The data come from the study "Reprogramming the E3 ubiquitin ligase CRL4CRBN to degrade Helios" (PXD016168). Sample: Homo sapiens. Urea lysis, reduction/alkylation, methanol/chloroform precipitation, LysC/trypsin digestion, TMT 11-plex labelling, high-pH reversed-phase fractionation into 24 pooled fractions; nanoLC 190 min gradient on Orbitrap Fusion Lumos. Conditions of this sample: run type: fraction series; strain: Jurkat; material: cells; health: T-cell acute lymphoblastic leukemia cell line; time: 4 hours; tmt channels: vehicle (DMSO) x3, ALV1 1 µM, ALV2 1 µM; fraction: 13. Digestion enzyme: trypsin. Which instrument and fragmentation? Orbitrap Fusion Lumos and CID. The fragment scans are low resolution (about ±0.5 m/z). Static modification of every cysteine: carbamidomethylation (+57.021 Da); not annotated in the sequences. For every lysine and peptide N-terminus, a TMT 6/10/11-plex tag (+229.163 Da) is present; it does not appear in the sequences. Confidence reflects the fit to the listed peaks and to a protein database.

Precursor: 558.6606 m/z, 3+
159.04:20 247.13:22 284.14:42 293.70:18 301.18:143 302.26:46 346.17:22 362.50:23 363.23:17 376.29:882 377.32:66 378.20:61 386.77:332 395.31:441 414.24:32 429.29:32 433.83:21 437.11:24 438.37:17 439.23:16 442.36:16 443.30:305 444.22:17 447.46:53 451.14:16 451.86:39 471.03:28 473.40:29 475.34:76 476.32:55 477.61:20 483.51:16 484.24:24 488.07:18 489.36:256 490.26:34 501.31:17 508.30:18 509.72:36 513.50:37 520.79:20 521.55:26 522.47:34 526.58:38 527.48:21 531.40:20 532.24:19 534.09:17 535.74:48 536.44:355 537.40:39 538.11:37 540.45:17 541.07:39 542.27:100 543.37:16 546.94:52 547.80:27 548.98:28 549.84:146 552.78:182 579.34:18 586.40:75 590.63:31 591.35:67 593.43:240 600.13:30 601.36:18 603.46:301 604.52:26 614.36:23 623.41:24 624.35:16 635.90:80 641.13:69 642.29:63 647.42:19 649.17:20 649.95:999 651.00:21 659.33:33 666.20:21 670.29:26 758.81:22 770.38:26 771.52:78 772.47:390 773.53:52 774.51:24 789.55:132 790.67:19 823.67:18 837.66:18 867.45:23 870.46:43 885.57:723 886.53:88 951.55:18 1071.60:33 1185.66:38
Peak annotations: 301.18 [b1] | 376.29 [y1] | 377.32 [y1 13C] | 386.77 [b5++] | 395.31 [y4++] | 429.29 [b2] | 443.30 [b6++] | 451.86 [y5++] | 489.36 [y2] | 490.26 [y2 13C] | 536.44 [b7++] | 552.78 [parent-H2O+++] | 586.40 [y3-NH3] | 593.43 [b8++] | 603.46 [y3] | 604.52 [y3 13C] | 623.41 [y8++] | 649.95 [b9++] | 659.33 [b4] | 771.52 [y4-H2O] | 772.47 [b5] | 773.53 [b5 13C] | 789.55 [y4] | 790.67 [y4 13C] | 885.57 [b6] | 886.53 [b6 13C] | 1071.60 [b7] | 1185.66 [b8]
Likeliest peptide: AQN[Deamidated]DLIWNIK (probable)
Theoretical neutral mass: 1672.9554 Da; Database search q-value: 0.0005; Order not shown by the fragments: N3-D4